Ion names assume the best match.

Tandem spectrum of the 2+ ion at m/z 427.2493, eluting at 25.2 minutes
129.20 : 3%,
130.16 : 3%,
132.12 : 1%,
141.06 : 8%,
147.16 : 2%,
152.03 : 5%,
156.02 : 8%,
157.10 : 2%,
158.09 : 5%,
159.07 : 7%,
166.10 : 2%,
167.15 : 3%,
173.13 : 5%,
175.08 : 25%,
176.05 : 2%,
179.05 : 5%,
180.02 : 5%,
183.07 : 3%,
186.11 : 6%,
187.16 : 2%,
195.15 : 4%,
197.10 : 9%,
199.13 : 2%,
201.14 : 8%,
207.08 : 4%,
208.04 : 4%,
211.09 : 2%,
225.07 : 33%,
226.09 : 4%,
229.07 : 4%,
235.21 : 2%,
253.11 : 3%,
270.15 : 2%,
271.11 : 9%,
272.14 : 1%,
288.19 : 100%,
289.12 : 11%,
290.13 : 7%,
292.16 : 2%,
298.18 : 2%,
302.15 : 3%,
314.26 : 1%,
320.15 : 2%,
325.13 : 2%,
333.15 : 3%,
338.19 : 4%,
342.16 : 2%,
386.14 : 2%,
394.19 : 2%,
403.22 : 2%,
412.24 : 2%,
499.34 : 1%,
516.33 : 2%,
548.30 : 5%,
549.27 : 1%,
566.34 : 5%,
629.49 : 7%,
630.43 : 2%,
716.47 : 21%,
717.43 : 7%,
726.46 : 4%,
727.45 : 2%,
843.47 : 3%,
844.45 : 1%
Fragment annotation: 158.09 (y1-NH3), 175.08 (y1), 197.10 (a2), 207.08 (b2-H2O), 225.07 (b2), 270.15 (y2-H2O), 271.11 (y2-NH3), 288.19 (y2), 320.15 (b3-H2O), 338.19 (b3), 386.14 (y3-NH3), 403.22 (y3), 548.30 (b5-H2O), 549.27 (b5-H2O+i), 566.34 (b5), 629.49 (y5), 630.43 (y5+i), 716.47 (y6), 717.43 (y6+i)
Sequence: HSLIDIR (confidence 0.99)
Molecular formula: C37H64N12O11
Error: +2.7 ppm
Bonds covered: 6 of 6
Precursor neutral mass: 852.484 Da

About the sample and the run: Sample origin: Sus scrofa domesticus. Experimental condition: strain: Yorkshire; material: seminal plasma extracellular vesicles; extract: ultracentrifugation-isolated vesicles, urea lysis, FASP trypsin digest. Protein digestion was performed with trypsin. The instrument was Orbitrap Fusion, and the fragmentation method was HCD. Fragment masses are of low resolution, good to about 0.5 m/z.